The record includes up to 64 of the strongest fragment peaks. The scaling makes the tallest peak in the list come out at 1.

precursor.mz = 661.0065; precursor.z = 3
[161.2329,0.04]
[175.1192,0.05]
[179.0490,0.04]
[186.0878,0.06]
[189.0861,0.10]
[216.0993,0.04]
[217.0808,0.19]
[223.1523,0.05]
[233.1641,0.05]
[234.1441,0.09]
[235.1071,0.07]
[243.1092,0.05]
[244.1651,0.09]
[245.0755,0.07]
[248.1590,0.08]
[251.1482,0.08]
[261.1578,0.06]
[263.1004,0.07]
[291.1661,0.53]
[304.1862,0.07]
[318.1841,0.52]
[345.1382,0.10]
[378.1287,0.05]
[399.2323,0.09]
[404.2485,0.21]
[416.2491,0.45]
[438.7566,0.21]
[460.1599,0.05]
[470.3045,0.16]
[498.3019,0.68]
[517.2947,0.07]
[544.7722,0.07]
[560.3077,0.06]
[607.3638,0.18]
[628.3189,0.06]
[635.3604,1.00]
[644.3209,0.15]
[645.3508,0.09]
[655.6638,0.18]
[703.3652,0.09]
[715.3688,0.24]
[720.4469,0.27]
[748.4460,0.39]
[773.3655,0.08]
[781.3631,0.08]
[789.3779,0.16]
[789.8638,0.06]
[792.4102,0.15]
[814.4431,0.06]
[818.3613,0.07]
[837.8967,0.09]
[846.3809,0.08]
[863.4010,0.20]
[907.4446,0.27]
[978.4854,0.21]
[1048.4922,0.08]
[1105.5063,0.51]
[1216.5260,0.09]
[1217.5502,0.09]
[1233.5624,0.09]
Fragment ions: 234.14 = y2+ +SK | 291.17 = y3+ +G | 404.25 = y4+ +I | 703.37 = y7+ +GNQ | 863.40 = y8+ +C[Carbamidomethyl] | 1048.49 = y10+ +GQ | 1105.51 = y11+ +G | 1233.56 = y12+ +Q | 399.23 = b3+ +REI | 748.45 = b6+ +LHV | 438.76 = b7++ +Q | 789.38 = b14++ | 846.38 = y8-NH3+ | 1216.53 = y12-NH3+ | 720.45 = a6+ | 243.11 = internal QGG | 460.16 = internal QC[Carbamidomethyl]GN
Possible sequences: {"REILHVQGGQC[Carbamidomethyl]GNQIGSK": "45%", "REIVHVQAGQC[Carbamidomethyl]GNQIGSK": "40%"}

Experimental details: Peptides were generated by digestion with trypsin. Acquisition instrument: Q Exactive.